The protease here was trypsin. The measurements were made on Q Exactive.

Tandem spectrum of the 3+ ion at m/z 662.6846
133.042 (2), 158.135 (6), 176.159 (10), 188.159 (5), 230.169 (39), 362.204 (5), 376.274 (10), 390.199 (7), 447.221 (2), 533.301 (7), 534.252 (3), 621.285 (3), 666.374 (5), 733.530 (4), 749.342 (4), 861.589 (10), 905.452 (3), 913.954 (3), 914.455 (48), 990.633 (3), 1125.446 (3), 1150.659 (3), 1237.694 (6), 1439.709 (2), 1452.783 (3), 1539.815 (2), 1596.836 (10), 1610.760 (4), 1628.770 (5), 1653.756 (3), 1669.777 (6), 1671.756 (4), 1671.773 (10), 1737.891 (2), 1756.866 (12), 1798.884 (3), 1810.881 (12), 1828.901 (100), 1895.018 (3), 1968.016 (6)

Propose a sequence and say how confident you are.
[+229.1629]-C[+57.0215]GSSQSC[+57.0215]EQK[+229.1629]K[+229.1629] (confidence 0.99)

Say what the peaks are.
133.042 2 Imm-C(cam)
158.135 6 unassigned
176.159 10 unassigned
188.159 5 unassigned
230.169 39 cleaved tag
362.204 5 a1+
376.274 10 y1+
390.199 7 b1+
447.221 2 b2+
533.301 7 unassigned
534.252 3 b3+
621.285 3 b4+
666.374 5 unassigned
733.530 4 y2+
749.342 4 b5+
861.589 10 y3+
905.452 3 unassigned
913.954 3 unassigned
914.455 48 unassigned
990.633 3 y4+
1125.446 3 b8+
1150.659 3 y5+
1237.694 6 y6+
1439.709 2 unassigned
1452.783 3 y8+
1539.815 2 y9+
1596.836 10 y10+
1610.760 4 b10+
1628.770 5 unassigned
1653.756 3 unassigned
1669.777 6 unassigned
1671.756 4 unassigned
1671.773 10 unassigned
1737.891 2 unassigned
1756.866 12 unassigned
1798.884 3 unassigned
1810.881 12 unassigned
1828.901 100 unassigned
1895.018 3 unassigned
1968.016 6 unassigned

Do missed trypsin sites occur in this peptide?
1 altogether: after K10.

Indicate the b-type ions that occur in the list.
b1, b2, b3, b4, b5, b8 and b10.

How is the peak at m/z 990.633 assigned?
m/z 990.633 is assigned as y4+, that is, the last 4 residues (EQKK), charge 1+.

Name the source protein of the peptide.
Kazal-like domain-containing protein (NEMVEDRAFT_v1g205537, A7S1Y8), residues 325 to 335.